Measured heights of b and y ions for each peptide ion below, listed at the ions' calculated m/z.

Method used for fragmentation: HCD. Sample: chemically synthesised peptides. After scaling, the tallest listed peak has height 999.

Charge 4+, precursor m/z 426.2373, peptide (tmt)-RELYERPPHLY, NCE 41
- 182.081 (714) (y1)
- 193.639 (400) (b1++)
- 258.161 (400) (b2++)
- 295.165 (143) (y2)
- 314.703 (171) (b3++)
- 359.540 (285) (b6+++)
- 386.271 (114) (b1)
- 391.891 (428) (b7+++)
- 396.234 (514) (b4++)
- 424.242 (514) (b8+++)
- 460.756 (999) (b5++)
- 469.928 (114) (b9+++)
- 515.314 (57) (b2)
- 538.806 (314) (b6++)
- 587.333 (86) (b7++)
- 626.330 (143) (y5)
- 628.398 (57) (b3)
- 635.859 (171) (b8++)
- 704.388 (57) (b9++)
- 791.461 (143) (b4)
- 911.473 (57) (y7)
- 920.504 (485) (b5)

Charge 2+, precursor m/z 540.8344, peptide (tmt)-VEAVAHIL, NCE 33
- 245.186 (50) (y2)
- 329.239 (10) (b1)
- 382.245 (50) (y3)
- 418.745 (999) (b6++)
- 453.282 (10) (y4)
- 458.281 (20) (b2)
- 475.287 (160) (b7++)
- 529.318 (50) (b3)
- 628.387 (120) (b4)
- 699.424 (629) (b5)
- 836.483 (60) (b6)

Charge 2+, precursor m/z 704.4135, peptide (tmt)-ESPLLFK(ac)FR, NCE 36
- 175.119 (709) (y1)
- 322.187 (120) (y2)
- 359.213 (999) (b1)
- 446.245 (699) (b2)
- 492.293 (120) (y3)
- 639.361 (190) (y4)
- 656.382 (649) (b4)
- 752.445 (170) (y5)
- 769.466 (799) (b5)
- 865.529 (70) (y6)
- 916.534 (450) (b6)
- 962.582 (639) (y7)
- 1049.614 (769) (y8)
- 1086.640 (280) (b7)
- 1233.708 (170) (b8)

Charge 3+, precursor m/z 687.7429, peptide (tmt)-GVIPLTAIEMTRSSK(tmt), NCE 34
- 287.192 (290) (b1)
- 353.724 (30) (y4++)
- 376.276 (759) (y1)
- 386.260 (589) (b2)
- 404.248 (50) (y5++)
- 463.308 (140) (y2)
- 469.768 (390) (y6++)
- 499.344 (859) (b3)
- 534.289 (70) (y7++)
- 550.340 (340) (y3)
- 626.350 (70) (y9++)
- 676.874 (140) (y10++)
- 709.481 (110) (b5)
- 781.942 (999) (y12++)
- 810.529 (70) (b6)
- 838.484 (260) (y13++)
- 843.477 (80) (b14++)
- 881.566 (160) (b7)
- 888.019 (60) (y14++)
- 994.650 (50) (b8)
- 1123.692 (60) (b9)
- 1562.877 (50) (y12)

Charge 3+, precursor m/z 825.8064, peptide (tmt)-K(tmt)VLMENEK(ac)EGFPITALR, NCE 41
- 175.119 (719) (y1)
- 288.203 (100) (y2)
- 294.218 (410) (b1++)
- 335.716 (70) (y6++)
- 343.752 (639) (b2++)
- 359.240 (170) (y3)
- 400.294 (999) (b3++)
- 460.288 (380) (y4)
- 465.814 (430) (b4++)
- 530.335 (539) (b5++)
- 573.372 (280) (y5)
- 587.335 (410) (y10++)
- 651.878 (380) (b7++)
- 670.425 (849) (y6)
- 686.497 (300) (b2)
- 736.931 (240) (b8++)
- 799.581 (310) (b3)
- 801.452 (150) (b9++)
- 817.493 (80) (y7)
- 829.963 (200) (b10++)
- 874.515 (669) (y8)
- 930.621 (130) (b4)
- 1003.557 (320) (y9)
- 1059.664 (100) (b5)
- 1173.663 (270) (y10)
- 1302.749 (220) (b7)

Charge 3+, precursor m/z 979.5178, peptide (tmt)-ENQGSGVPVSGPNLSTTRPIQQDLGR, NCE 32
- 175.119 (154) (y1)
- 232.140 (38) (y2)
- 345.224 (999) (y3)
- 359.213 (205) (b1)
- 460.251 (38) (y4)
- 473.256 (115) (b2)
- 541.807 (13) (y9++)
- 588.310 (26) (y5)
- 592.331 (38) (y10++)
- 601.314 (128) (b3)
- 642.855 (26) (y11++)
- 658.336 (77) (b4)
- 686.371 (26) (y12++)
- 716.369 (38) (y6)
- 742.913 (26) (y13++)
- 745.368 (90) (b5)
- 802.389 (295) (b6)
- 829.453 (13) (y7)
- 848.460 (38) (y15++)
- 876.971 (77) (y16++)
- 901.458 (768) (b7)
- 920.487 (90) (y17++)
- 926.505 (243) (y8)
- 998.510 (26) (b8)
- 1006.024 (115) (b18++)
- 1018.548 (577) (y19++)
- 1068.082 (38) (y20++)
- 1096.593 (115) (y21++)
- 1097.579 (166) (b9)
- 1111.092 (26) (b20++)
- 1140.109 (64) (y22++)
- 1168.620 (192) (y23++)
- 1175.122 (38) (b21++)
- 1184.611 (64) (b10)
- 1232.649 (77) (y24++)
- 1239.151 (26) (b22++)
- 1241.632 (64) (b11)
- 1289.670 (154) (y25++)
- 1296.664 (538) (b23++)
- 1353.206 (26) (b24++)
- 1381.717 (115) (b25++)

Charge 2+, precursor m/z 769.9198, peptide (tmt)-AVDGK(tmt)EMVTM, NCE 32
- 150.058 (20) (y1)
- 251.106 (60) (y2)
- 301.207 (280) (b1)
- 400.276 (160) (b2)
- 465.295 (100) (b5++)
- 515.303 (899) (b3)
- 529.816 (480) (b6++)
- 572.324 (30) (b4)
- 595.336 (949) (b7++)
- 644.870 (999) (b8++)
- 695.394 (549) (b9++)
- 967.515 (30) (y6)
- 1024.537 (669) (y7)
- 1058.625 (50) (b6)
- 1139.564 (190) (y8)
- 1189.665 (50) (b7)
- 1238.632 (160) (y9)
- 1288.734 (30) (b8)

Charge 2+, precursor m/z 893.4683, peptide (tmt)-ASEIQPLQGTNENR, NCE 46
- 175.119 (270) (y1)
- 289.162 (230) (y2)
- 301.207 (320) (b1)
- 388.239 (330) (b2)
- 418.204 (30) (y3)
- 517.282 (999) (b3)
- 532.247 (40) (y4)
- 630.366 (300) (b4)
- 633.295 (20) (y5)
- 690.317 (60) (y6)
- 758.425 (290) (b5)
- 818.375 (30) (y7)
- 855.477 (20) (b6)
- 931.459 (20) (y8)
- 968.561 (20) (b7)
- 1028.512 (90) (y9)
- 1156.571 (10) (y10)
- 1269.655 (20) (y11)

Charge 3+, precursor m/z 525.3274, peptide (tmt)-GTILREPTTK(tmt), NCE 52
- 287.192 (220) (b1)
- 376.276 (370) (y1)
- 385.758 (120) (b5++)
- 388.239 (999) (b2)
- 450.279 (20) (b6++)
- 477.323 (240) (y2)
- 501.323 (689) (b3)
- 578.371 (160) (y3)
- 614.407 (200) (b4)
- 675.424 (140) (y4)
- 804.466 (20) (y5)

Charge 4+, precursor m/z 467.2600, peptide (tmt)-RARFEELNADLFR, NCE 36
- 175.119 (430) (y1)
- 205.141 (30) (b3+++)
- 218.139 (20) (y3++)
- 297.178 (260) (b5+++)
- 307.208 (30) (b3++)
- 322.187 (649) (y2)
- 340.193 (999) (b6+++)
- 377.887 (230) (b7+++)
- 380.743 (20) (b4++)
- 415.902 (440) (b8+++)
- 435.271 (939) (y3)
- 439.581 (50) (b9+++)
- 445.264 (240) (b5++)
- 477.923 (140) (b10+++)
- 509.785 (959) (b6++)
- 550.298 (569) (y4)
- 566.327 (330) (b7++)
- 621.336 (340) (y5)
- 623.349 (819) (b8++)
- 658.867 (70) (b9++)
- 716.381 (190) (b10++)
- 735.378 (140) (y6)

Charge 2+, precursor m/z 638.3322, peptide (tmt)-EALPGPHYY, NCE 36
- 345.145 (20) (y2)
- 359.213 (50) (b1)
- 430.250 (170) (b2)
- 466.264 (140) (b7++)
- 482.203 (30) (y3)
- 543.334 (500) (b3)
- 547.795 (10) (b8++)
- 579.256 (20) (y4)
- 640.387 (40) (b4)
- 697.408 (999) (b5)
- 733.330 (60) (y6)
- 794.461 (30) (b6)
- 931.520 (20) (b7)